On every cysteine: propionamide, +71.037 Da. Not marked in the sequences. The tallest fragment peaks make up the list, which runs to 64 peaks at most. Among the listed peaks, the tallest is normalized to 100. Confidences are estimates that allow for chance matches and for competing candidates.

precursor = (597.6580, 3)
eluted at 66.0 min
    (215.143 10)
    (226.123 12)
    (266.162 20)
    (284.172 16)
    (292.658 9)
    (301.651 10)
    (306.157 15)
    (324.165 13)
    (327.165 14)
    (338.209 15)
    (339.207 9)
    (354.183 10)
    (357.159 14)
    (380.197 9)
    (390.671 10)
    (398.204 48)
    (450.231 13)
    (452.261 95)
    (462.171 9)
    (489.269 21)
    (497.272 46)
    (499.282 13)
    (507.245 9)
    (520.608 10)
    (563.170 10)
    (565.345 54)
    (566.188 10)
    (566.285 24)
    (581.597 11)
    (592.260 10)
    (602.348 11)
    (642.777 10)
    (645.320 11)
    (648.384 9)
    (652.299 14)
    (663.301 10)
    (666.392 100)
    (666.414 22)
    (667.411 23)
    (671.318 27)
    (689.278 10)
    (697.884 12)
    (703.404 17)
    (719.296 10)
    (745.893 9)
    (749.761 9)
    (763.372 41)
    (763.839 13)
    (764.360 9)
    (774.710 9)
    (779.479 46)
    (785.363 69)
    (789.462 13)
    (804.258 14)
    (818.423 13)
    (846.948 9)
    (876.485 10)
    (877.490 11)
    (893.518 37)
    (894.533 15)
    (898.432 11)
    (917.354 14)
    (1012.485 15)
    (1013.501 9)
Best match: PQTAVCNLNITLPAHK 0.99
PTMs: only the fixed ones
Formula: C78H131N23O23S
Error: +0.7 ppm
Matched intensity: 53%
Cleavages seen: 12 of 15
Organism: Homo sapiens
Observed mass: 1789.952 Da
Specificity: one end was not made by the enzyme
Fragment annotation: 226.123 -> b2, 266.162 -> y2-H2O, 284.172 -> y2, 306.157 -> internal-PAH, 327.165 -> b3, 380.197 -> b4-H2O, 398.204 -> b4, 452.261 -> y4, 497.272 -> b5, 565.345 -> y5, 648.384 -> y6-H2O, 666.392 -> y6, 671.318 -> b6, 779.479 -> y7, 785.363 -> b7, 876.485 -> y8-NH3, 893.518 -> y8, 898.432 -> b8, 1012.485 -> b9

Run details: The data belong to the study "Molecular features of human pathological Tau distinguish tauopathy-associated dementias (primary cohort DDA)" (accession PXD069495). This sample is of Homo sapiens origin. The sample: material: cerebral cortex; clinical group: chronic traumatic encephalopathy; extract: sarkosyl-insoluble fraction. Proteins were digested with trypsin. Measurements were performed with timsTOF Pro as the instrument.